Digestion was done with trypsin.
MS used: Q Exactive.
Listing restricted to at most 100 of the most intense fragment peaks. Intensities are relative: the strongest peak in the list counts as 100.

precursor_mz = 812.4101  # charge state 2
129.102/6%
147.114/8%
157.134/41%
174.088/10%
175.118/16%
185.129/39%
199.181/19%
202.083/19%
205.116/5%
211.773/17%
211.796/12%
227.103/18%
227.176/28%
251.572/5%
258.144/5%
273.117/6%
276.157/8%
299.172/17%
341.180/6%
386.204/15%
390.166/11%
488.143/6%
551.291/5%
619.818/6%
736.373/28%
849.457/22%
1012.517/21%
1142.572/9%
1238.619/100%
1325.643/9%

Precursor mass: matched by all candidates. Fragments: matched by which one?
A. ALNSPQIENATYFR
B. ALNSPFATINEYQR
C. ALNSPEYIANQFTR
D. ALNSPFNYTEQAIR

Answer: C
Matched b and y ions per candidate: 7 for A, 7 for B, 11 for C and 7 for D.

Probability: 99%
Marked peaks:
a2 157.134
int(NS-CO) 174.088
y1 175.118
b2 185.129
int(NS) 202.083
int(PE) 227.103
b3 299.172
b4 386.204
int(PEY) 390.166
y4 551.291
y10++ 619.818
y6 736.373
y7 849.457
y8 1012.517
y10 1238.619
y11 1325.643